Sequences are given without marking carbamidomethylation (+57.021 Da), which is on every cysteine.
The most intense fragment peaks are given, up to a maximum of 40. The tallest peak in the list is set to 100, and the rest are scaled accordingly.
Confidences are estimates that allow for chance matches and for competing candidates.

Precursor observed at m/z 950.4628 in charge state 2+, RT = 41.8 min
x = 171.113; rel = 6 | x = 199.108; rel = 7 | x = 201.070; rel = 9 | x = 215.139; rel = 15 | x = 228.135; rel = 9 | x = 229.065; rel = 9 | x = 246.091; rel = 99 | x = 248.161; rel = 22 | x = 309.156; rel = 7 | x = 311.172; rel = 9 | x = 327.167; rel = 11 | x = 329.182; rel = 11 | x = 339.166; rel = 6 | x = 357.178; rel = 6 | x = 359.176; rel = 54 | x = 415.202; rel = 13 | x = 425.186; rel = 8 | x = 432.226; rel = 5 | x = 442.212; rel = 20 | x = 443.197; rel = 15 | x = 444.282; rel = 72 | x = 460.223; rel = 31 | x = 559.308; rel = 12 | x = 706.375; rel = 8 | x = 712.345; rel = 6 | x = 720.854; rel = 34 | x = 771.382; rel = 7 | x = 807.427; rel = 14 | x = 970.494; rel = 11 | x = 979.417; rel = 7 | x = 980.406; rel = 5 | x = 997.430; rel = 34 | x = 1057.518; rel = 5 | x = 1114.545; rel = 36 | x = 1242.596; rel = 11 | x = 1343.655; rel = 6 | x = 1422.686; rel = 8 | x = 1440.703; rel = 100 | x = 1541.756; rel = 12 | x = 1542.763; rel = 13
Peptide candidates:
1. MNLTPTQGSYTFDPVTK | confident
PTMs: none
Matched intensity: 89%
Backbone bonds with an ion: 13 of 16
Taxon: Homo sapiens
Precursor neutral mass: 1898.911 Da
Order not shown by the fragments: M1-N2, P14-V15, T16-K17
Marked peaks:
ion	m/z
y2+	248.161
y4+	444.282
y5+	559.308
y6+	706.375
y7+	807.427
y8+	970.494
y9+	1057.518
y10+	1114.545
y11+	1242.596
y12+	1343.655
y13+	1440.703
y13++	720.854
y14+	1541.756
y14++	771.382
b2+	246.091
b3+	359.176
b4+	460.223
y13-H2O+	1422.686
y13-NH3++	712.345
b2-NH3+	229.065
b4-H2O+	442.212
b4-NH3+	443.197
a4+	432.226
internal TP-CO	171.113
internal TP	199.108
internal LT	215.139
internal NL	228.135
internal PTQ-H2O	309.156
internal NLT-H2O	311.172
internal PTQ	327.167
internal NLT	329.182
y14+ iso1	1542.763

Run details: Organism of origin: Homo sapiens. Fragmented by HCD.